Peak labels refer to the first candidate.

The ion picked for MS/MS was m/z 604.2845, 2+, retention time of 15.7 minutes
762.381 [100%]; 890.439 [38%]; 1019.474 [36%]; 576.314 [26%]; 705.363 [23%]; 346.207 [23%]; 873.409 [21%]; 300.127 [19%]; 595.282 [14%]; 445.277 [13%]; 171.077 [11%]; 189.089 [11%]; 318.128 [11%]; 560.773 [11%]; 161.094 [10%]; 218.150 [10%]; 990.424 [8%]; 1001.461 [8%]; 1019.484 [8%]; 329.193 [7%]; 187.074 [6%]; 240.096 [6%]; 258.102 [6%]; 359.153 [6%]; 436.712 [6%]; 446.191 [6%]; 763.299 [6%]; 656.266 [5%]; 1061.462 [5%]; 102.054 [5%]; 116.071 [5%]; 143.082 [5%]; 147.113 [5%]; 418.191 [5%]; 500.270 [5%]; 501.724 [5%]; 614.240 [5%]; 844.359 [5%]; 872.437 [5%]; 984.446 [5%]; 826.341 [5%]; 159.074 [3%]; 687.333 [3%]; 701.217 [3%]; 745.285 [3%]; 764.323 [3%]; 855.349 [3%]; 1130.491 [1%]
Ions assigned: 147.11 [y1] | 218.15 [y2] | 346.21 [y3] | 445.28 [y4] | 576.31 [y5] | 705.36 [y6] | 762.38 [y7] | 890.44 [y8] | 1019.48 [y9] | 560.77 [y10(2+)] | 189.09 [b2] | 318.13 [b3] | 446.19 [b4] | 763.30 [b7] | 990.42 [b9] | 1061.46 [b10] | 872.44 [y8-H2O] | 873.41 [y8-NH3] | 436.71 [y8-H2O(2+)] | 1001.46 [y9-H2O] | 501.72 [y9-NH3(2+)] | 171.08 [b2-H2O] | 614.24 [b6-H2O] | 745.29 [b7-H2O] | 844.36 [b8-H2O] | 161.09 [a2] | 418.19 [a4] | 595.28 [p-H2O(2+)] | 187.07 [int GE] | 102.05 [imm. E]
Top hit: STEQGEMVQAK 99%
Precursor mass error: -0.5 ppm; Cleavages seen: 10 of 10; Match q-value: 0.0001; Protein's organism: Actinidia chinensis; Observed mass: 1206.554 Da

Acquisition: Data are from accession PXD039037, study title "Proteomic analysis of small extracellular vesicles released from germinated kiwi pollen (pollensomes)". Biological source: Actinidia chinensis. The sample: material: extracellular vesicles from pollen; treatment: germinated pollen; medium: germination medium (10% sucrose, boric acid, calcium nitrate). Digestion of the proteins employed trypsin. The spectra were recorded on TripleTOF 6600.